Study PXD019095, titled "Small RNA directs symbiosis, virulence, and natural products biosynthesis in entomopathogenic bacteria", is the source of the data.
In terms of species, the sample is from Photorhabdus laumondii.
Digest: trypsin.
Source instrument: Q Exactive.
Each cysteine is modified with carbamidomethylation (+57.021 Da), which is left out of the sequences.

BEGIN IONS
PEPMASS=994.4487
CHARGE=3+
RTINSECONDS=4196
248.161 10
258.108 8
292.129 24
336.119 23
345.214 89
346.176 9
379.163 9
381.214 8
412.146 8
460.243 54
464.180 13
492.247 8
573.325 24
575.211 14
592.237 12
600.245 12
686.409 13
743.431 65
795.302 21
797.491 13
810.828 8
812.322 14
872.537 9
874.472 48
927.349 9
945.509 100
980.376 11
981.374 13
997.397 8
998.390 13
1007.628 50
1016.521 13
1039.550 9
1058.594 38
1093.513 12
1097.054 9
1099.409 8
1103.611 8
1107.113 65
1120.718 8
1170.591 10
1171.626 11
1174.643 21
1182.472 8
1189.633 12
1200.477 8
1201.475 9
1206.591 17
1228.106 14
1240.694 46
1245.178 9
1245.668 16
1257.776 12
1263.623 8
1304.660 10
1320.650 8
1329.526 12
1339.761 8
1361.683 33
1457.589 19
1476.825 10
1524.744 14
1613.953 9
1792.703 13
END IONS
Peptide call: AGEGNYGYN(+0.98)ATTEQYGDMIAMGILDPTK
Estimated probability: 0.95
Elemental formula: C128H193N31O47S2 | Precursor mass error: +4.6 ppm | Matched intensity: 63% | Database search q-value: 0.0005 | Organism: Photorhabdus laumondii | Neutral mass: 2980.324 Da
Ion assignments:
y2: 248.161
b3: 258.108
internal-QY: 292.129
internal-GYN(+0.98): 336.119
y3: 345.214
b5-NH3: 412.146
y4: 460.243
internal-EGNY: 464.180
y5: 573.325
b6-NH3: 575.211
b6: 592.237
y6: 686.409
y7: 743.431
b8-NH3: 795.302
b8: 812.322
y8: 874.472
b9: 927.349
y9: 945.509
b10-H2O: 980.376
b10-H2O 13C: 981.374
b10: 998.390
y10: 1058.594
y11-H2O: 1171.626
b12-H2O: 1182.472
y11: 1189.633
b12: 1200.477
b12 13C: 1201.475
y12: 1304.660
b13: 1329.526
y13: 1361.683
b14: 1457.589
y14: 1524.744
b17: 1792.703